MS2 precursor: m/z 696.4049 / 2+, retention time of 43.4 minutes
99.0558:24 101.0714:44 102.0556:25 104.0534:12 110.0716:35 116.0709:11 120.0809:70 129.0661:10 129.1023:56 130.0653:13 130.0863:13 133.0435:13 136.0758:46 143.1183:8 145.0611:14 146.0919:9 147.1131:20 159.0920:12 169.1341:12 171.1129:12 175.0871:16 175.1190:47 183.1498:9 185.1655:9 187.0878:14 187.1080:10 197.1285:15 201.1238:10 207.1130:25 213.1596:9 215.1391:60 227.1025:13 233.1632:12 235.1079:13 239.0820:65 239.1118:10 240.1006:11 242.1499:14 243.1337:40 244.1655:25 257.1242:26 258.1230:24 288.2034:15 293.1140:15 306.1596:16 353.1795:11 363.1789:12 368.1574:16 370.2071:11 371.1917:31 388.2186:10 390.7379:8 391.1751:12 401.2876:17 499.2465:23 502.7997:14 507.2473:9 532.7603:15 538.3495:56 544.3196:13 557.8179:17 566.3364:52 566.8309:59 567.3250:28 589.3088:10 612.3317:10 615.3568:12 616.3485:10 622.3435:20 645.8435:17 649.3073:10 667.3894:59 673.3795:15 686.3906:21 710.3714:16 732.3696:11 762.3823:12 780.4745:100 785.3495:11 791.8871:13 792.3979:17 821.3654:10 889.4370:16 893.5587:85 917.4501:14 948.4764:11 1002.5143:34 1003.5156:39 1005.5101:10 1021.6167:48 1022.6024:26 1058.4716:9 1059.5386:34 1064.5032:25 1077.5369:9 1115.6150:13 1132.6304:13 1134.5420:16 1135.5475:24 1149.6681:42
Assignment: LEQQIIEHLLR (confidence 0.99)
PTMs: none
Calculated mass: 1390.7932 Da
Explained intensity: 40%
Bond coverage: 9 of 10
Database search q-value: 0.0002
Taxon: Anaerostipes caccae
Order not shown by the fragments: L1-E2
Assignments: 101.07 (immonium Q), 102.06 (immonium E), 110.07 (immonium H), 175.12 (y1), 215.14 (a2), 243.13 (b2), 288.20 (y2), 353.18 (b3-H2O), 370.21 (internal QQI), 371.19 (b3), 390.74 (y6++), 401.29 (y3), 499.25 (b4), 502.80 (y8-NH3++), 538.35 (y4), 566.34 (y9-H2O++), 566.83 (y9-NH3++), 612.33 (b5), 667.39 (y5), 780.47 (y6), 893.56 (y7), 1021.62 (y8), 1149.67 (y9)

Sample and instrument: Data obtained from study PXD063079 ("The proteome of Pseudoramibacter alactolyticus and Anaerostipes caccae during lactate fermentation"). Species in the dataset: Anaerostipes caccae and Pseudoramibacter alactolyticus. Sample details: material: cells; time: mid-exponential phase. The proteins were cleaved with trypsin. Acquired on Q Exactive with HCD.